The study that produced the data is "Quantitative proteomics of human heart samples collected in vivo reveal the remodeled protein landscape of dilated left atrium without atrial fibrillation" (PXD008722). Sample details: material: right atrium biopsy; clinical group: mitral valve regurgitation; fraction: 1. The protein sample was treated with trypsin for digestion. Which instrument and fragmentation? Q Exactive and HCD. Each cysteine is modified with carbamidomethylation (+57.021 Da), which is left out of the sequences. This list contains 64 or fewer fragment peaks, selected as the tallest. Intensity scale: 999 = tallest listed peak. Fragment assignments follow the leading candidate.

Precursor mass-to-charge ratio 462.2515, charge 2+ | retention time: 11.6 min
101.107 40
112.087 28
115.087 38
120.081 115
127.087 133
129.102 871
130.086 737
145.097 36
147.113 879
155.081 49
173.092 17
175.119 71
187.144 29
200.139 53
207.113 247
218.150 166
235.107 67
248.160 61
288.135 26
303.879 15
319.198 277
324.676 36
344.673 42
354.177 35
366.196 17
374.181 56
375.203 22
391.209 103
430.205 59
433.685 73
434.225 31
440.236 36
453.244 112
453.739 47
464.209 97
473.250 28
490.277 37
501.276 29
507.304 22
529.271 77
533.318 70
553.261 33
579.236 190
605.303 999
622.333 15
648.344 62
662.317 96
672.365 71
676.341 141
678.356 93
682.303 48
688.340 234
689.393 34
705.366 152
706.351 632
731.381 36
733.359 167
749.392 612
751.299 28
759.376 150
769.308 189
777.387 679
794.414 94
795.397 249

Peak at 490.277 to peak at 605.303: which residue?
They sit 115.026 apart, and that matches aspartate (D) (residue mass 115.027).

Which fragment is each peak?
ion	m/z
y1 +K	147.11
y2 +A	218.15
y3 +T	319.20
y4 +D	434.23
y6 +RV	689.39
b2 +SF	235.11
b3 +R	391.21
b4 +V	490.28
b5 +D	605.30
b6 +T	706.35
b7 +A	777.39
y1-H2O	129.10
y1-NH3	130.09
y2-H2O	200.14
y6-NH3	672.37
b3-NH3	374.18
b4-NH3	473.25
b6-H2O	688.34
b6-H2O²⁺	344.67
b7-H2O	759.38
a2	207.11
a6	678.36
a7	749.39
precursor-H2O²⁺	453.24
precursor-NH3²⁺	453.74
internal-TA-CO	145.10
internal-TA-H2O	155.08
internal-TA	173.09
immonium K	101.11
immonium R-NH3	112.09
immonium F	120.08

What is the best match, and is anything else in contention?
SFRVDTAK
Confidence in the match: 0.99

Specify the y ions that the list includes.
y1, y2, y3, y4 and y6.

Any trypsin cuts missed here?
Missed after R3; count 1.